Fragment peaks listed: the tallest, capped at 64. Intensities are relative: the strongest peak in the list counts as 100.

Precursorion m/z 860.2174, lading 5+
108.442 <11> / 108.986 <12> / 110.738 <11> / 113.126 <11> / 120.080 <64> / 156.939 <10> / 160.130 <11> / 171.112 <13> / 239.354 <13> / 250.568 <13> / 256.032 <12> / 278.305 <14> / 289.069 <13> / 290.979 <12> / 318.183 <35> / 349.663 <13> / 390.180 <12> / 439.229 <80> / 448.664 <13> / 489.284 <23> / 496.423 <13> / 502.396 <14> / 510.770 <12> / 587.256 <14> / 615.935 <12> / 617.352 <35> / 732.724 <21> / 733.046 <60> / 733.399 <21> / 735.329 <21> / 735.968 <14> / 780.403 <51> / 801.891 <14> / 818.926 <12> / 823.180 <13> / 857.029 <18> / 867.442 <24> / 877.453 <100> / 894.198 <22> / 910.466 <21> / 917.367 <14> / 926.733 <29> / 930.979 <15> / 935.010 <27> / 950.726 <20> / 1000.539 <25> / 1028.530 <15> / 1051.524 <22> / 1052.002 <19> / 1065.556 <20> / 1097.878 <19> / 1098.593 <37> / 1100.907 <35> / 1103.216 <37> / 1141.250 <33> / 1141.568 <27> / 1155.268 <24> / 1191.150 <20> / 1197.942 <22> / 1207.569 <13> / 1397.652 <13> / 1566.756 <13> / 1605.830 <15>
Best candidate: IGFFNQQYAEQLRM[Oxidation]EETPTEYLQRGFNLPYQDARK - 60%
Labelled peaks:
120.080 → immonium F
171.112 → b2
318.183 → b3
390.180 → int FNQ
439.229 → y7 2+
489.284 → y4
617.352 → y5
732.724 → y18 3+
780.403 → y6
877.453 → y7
935.010 → y15 2+
1051.524 → b9-H2O

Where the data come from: The sample was taken from Homo sapiens. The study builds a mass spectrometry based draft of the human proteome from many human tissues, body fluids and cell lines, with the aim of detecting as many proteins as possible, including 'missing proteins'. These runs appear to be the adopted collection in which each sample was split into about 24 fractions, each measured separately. Protein cleavage by trypsin. Fragmentation technique: HCD.